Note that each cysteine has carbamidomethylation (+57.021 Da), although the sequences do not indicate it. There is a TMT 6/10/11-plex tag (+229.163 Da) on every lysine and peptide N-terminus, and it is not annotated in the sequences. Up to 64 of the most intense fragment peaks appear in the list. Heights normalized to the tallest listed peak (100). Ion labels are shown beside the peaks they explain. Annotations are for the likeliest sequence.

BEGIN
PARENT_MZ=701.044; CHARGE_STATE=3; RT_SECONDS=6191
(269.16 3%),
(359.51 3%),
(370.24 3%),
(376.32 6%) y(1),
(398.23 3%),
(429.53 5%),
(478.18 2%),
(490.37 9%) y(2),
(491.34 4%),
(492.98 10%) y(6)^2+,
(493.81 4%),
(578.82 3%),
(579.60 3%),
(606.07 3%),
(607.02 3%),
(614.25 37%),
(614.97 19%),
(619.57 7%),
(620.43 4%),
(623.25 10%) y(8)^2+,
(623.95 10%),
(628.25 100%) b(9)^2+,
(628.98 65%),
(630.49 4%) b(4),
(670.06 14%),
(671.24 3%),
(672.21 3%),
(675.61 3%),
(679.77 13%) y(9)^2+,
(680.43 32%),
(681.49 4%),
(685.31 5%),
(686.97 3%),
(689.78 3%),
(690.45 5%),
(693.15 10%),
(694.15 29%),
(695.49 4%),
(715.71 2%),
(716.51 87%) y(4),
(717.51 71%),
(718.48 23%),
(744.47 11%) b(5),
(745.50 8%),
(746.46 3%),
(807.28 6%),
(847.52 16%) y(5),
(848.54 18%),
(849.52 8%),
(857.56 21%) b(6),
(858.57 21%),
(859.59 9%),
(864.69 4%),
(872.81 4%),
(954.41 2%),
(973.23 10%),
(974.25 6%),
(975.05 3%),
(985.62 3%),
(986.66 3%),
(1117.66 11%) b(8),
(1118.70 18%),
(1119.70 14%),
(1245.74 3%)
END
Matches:
1. ESALNLPYHMPENK: 0.99
Chemical formula: C88[13C]8H151N21[15N]2O27S
Monoisotopic mass: 2100.1080 Da
Matched intensity: 36%
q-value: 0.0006
Protein: Claspin (CLSPN, Q9HAW4)
Protein positions: 299-312

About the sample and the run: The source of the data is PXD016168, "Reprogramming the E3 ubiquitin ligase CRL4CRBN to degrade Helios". In terms of species, the sample is from Homo sapiens. Proteolysis was carried out with trypsin. Fragment spectra were generated by CID and measured on Orbitrap Fusion Lumos. Fragment m/z values are accurate only to about 0.5.